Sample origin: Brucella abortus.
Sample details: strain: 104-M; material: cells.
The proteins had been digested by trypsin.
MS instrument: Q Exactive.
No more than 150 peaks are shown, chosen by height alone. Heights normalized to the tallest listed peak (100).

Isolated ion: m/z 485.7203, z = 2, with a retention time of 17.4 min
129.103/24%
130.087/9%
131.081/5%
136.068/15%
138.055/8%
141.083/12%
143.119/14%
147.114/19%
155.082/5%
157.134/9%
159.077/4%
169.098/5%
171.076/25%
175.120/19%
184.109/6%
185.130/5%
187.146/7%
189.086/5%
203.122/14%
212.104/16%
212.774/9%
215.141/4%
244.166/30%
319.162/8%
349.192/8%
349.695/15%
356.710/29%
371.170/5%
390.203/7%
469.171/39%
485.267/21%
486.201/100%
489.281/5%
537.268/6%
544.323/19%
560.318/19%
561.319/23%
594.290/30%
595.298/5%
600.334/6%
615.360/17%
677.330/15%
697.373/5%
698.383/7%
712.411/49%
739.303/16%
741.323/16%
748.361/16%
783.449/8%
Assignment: GTAM(+15.99)GFAGDK (0.99)
PTMs: oxidation on M4 | Intensity explained: 24% | Backbone bonds with an ion: 7 of 9 | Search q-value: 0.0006
Identified fragments: [(129.103, "y1-H2O"), (130.087, "y1-NH3"), (131.081, "a2"), (147.114, "y1"), (159.077, "b2"), (212.104, "b3-H2O"), (319.162, "y3"), (371.170, "y7++"), (390.203, "y4"), (537.268, "y5"), (594.290, "y6"), (595.298, "y6 M+1"), (677.330, "y7-CH4SO"), (741.323, "y7"), (748.361, "y8-CH4SO")]